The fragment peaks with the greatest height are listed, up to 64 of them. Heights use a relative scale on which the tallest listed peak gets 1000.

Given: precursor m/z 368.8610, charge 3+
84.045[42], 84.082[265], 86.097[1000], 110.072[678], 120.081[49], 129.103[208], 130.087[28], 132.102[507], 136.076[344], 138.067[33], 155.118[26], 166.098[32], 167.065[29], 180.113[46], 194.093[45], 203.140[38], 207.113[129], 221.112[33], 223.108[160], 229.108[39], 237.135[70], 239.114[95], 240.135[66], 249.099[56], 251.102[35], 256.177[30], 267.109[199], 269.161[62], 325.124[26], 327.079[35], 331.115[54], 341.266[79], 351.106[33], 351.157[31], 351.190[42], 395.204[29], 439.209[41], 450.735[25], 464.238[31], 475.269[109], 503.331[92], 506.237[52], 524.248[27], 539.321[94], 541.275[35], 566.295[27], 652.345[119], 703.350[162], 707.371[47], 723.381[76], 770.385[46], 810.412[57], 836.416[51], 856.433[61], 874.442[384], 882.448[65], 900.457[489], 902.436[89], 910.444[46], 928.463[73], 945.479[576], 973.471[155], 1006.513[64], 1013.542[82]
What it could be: {"HEKEKSYAL": "99%"}
PTMs: none; Formula: C49H77N13O16; Theoretical neutral mass: 1103.5611 Da; Bond coverage: 6 of 8; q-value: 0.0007; Source protein: Zinc finger and SCAN domain-containing protein 18 (ZSCAN18, Q8TBC5); Measured neutral mass: 1103.561 Da; Residues whose order the peaks leave open: H1-E2, S6-Y7
Annotation: 84.045 Imm-E-18, 84.082 Imm-K-17, 86.097 Imm-L/I, 110.072 Imm-H, 132.102 y1, 136.076 Imm-Y, 203.140 y2, 223.108 int SY-28, 239.114 a2, 249.099 b2-18, 251.102 int SY, 267.109 b2, 395.204 b3, 506.237 b4-18, 524.248 b4, 652.345 b5, 874.442 a7, 902.436 b7, 945.479 a8, 973.471 b8

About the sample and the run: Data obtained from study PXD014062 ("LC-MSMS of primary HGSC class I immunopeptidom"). Sample from Homo sapiens. Sample details: material: ovarian tumor tissue; clinical group: high-grade serous ovarian carcinoma; extract: MHC class I immunoprecipitated peptides (W6/32). There was no protease digestion in this experiment. The peptides were measured on Q Exactive HF.